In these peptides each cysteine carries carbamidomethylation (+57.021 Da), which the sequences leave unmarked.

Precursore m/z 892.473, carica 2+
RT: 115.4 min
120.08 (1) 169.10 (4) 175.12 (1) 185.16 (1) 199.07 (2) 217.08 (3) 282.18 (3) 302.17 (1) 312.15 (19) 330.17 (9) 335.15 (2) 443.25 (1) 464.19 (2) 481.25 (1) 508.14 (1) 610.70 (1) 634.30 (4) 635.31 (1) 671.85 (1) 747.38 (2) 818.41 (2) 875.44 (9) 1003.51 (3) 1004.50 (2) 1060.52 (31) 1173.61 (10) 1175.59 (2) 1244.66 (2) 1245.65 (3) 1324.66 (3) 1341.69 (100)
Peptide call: DTLLPAIGQGALGIECR (0.99)
Chemical formula: C76H130N22O25S; Cleavages seen: 14 of 16; Source protein: Porphobilinogen deaminase (hemC, P64340); Position in protein: 189-205; Order not fixed by the main ion series: D1-T2, G13-I14
Ion assignments:
mz,ion
175.12,y1 +R
335.15,y2 +C
464.19,y3 +E
634.30,y5 +GI
747.38,y6 +L
818.41,y7 +A
875.44,y8 +G
1003.51,y9 +Q
1060.52,y10 +G
1173.61,y11 +I
1244.66,y12 +A
1341.69,y13 +P
217.08,b2 +DT
330.17,b3 +L
443.25,b4 +L
1324.66,y13-17
199.07,b2-18
312.15,b3-18
302.17,a3
169.10,internal PA
282.18,internal LPA

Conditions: The sample analysed here came from Staphylococcus aureus. The peptides result from digestion with trypsin. MS instrument: Orbitrap Fusion Lumos.